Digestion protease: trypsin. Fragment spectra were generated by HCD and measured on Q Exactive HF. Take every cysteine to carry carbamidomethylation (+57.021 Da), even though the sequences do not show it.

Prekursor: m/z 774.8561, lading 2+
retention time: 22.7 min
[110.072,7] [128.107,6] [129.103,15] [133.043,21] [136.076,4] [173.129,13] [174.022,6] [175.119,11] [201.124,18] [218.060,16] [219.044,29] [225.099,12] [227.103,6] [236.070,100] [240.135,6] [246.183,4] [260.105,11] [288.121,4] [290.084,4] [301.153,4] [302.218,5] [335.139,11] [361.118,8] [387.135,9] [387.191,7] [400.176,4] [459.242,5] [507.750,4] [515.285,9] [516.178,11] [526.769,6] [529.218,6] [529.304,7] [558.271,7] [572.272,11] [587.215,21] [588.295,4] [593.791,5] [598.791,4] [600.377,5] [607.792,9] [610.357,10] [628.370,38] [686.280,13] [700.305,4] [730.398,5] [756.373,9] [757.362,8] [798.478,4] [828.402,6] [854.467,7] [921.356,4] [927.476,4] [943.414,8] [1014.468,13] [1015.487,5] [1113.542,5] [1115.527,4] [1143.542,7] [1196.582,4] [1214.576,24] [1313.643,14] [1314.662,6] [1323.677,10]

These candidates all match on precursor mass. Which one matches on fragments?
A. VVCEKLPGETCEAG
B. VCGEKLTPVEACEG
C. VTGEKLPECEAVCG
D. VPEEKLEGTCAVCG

C
The counts of b and y ions that match are 1 for A, 2 for B, 14 for C and 7 for D.

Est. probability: 0.99
Ion assignments: 236.070 y2, 628.370 b6, 1214.576 b11, 133.043 C(cam) immonium, 587.215 internal-PECEA, 201.124 b2, 218.060 y2-18, 1313.643 b12, 686.280 internal-PECEAV, 173.129 a2, 335.139 y3, 260.105 internal-VC, 516.178 internal-PECE, 572.272 b10(2+), 610.357 b6-18, 387.135 internal-PEC, 607.792 b11(2+), 515.285 b5, 361.118 internal-CEA, 1143.542 b10, 854.467 b8, 387.191 b4, 240.135 b3-18, 227.103 internal-PE, 600.377 a6, 288.121 internal-TGE, 507.750 b9(2+), 1196.582 b11-18, 598.791 b11-18(2+), 921.356 y8, 290.084 internal-EC